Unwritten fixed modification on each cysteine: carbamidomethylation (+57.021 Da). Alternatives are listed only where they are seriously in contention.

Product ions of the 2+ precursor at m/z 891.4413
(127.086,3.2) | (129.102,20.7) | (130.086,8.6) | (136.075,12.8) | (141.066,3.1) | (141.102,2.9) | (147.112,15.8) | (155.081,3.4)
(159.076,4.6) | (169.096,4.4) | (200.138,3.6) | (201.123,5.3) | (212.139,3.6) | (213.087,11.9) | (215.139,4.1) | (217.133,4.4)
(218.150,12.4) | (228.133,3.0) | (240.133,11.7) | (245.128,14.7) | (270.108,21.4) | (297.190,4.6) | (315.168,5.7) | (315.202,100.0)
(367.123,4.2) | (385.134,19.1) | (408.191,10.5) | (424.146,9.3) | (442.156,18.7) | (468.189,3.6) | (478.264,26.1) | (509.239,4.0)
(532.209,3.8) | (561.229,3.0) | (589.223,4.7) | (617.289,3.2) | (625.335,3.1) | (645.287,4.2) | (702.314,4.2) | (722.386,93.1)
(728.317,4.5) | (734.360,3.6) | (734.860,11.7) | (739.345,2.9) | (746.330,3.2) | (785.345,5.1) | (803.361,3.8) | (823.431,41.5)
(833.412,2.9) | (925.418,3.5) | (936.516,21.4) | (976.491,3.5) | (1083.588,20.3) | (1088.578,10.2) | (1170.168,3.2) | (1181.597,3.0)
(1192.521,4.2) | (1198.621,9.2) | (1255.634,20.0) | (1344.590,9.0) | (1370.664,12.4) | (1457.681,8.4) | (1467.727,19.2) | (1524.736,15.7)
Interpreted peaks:
127.086  internal GP-CO
129.102  y1-H2O
130.086  y1-NH3
136.075  Imm-Y
141.066  b2-H2O
141.102  internal PA-CO
147.112  y1
155.081  internal GP
159.076  b2
169.096  internal PA
200.138  y2-H2O
201.123  y2-NH3
213.087  internal PD
215.139  internal LT
217.133  internal PF-CO
218.150  y2
240.133  b3-H2O
245.128  internal PF
270.108  internal GPD
297.190  y3-H2O
315.168  b4
315.202  y3
385.134  internal PDGD
408.191  internal PFY
478.264  y4
509.239  b6-H2O
625.335  y5
645.287  internal PDGDFL
722.386  y6
734.360  y13^2
823.431  y7
936.516  y8
1083.588  y9
1181.597  y10-NH3
1198.621  y10
1255.634  y11
1370.664  y12
1467.727  y13
1524.736  y14
Rank 1: GTVGPDGDFLTPFYPAK [99%]
Mods: none; Calculated mass: 1780.8672 Da; Backbone bonds with an ion: 15 of 16; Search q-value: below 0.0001

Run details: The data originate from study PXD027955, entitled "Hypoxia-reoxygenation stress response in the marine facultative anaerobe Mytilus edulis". The sample material stems from Mytilus edulis. Sample details: material: digestive gland mitochondria; extract: phosphoprotein enrichment; treatment: hypoxia-reoxygenation (10 min anoxia, 15 min reoxygenation). The protein sample was treated with trypsin for digestion. MS instrument: Q Exactive.